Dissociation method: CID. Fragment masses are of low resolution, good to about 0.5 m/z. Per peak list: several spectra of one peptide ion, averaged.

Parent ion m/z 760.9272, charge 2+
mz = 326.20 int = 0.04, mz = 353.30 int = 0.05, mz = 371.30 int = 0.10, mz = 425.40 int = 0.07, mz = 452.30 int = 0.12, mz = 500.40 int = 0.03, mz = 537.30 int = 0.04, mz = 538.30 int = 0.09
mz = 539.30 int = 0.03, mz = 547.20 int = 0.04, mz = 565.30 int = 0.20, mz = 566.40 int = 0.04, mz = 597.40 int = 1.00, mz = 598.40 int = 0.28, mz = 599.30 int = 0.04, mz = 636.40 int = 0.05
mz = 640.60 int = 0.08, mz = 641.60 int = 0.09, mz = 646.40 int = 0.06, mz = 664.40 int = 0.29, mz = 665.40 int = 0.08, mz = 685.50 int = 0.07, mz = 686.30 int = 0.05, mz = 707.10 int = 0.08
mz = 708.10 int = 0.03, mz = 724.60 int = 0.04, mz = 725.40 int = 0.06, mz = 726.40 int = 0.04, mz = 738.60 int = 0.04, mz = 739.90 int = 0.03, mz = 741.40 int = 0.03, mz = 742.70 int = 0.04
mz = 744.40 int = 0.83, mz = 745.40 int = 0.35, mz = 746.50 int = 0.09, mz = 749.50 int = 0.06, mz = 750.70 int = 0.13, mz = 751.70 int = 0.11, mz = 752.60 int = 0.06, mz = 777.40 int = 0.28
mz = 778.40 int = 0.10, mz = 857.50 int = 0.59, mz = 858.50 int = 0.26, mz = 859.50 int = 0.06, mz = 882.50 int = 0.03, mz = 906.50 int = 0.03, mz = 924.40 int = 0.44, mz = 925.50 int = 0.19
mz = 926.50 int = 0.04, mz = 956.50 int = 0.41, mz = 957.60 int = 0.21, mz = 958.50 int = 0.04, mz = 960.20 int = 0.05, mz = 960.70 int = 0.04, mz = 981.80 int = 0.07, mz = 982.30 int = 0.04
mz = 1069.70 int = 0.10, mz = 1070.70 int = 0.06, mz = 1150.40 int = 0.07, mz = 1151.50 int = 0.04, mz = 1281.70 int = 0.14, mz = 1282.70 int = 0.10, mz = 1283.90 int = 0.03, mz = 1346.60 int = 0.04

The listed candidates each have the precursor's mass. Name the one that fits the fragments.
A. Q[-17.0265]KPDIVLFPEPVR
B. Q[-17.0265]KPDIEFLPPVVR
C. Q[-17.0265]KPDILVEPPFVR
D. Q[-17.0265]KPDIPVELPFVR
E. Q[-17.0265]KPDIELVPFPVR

Answer: A

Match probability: 99%
Ions assigned: y5 597.40, y6 744.40, y7 857.50, b8 924.40, y8 956.50, y6 isotope 745.40, b6 664.40, b7 777.40, y5 isotope 598.40, y7 isotope 858.50, y8 isotope 957.60, b5 565.30, b8 isotope 925.50, y11 1281.70, b4 452.30, y3 371.30, y9 1069.70, b7 isotope 778.40, y11 isotope 1282.70, y11++ 641.60, b6 isotope 665.40, b6-H2O 646.40, a7 749.50, y9 isotope 1070.70, y3-H2O 353.30, a6 636.40, b5 isotope 566.40, b12 1346.60, b5-H2O 547.20, a5 537.30, y4 500.40, b8-H2O 906.50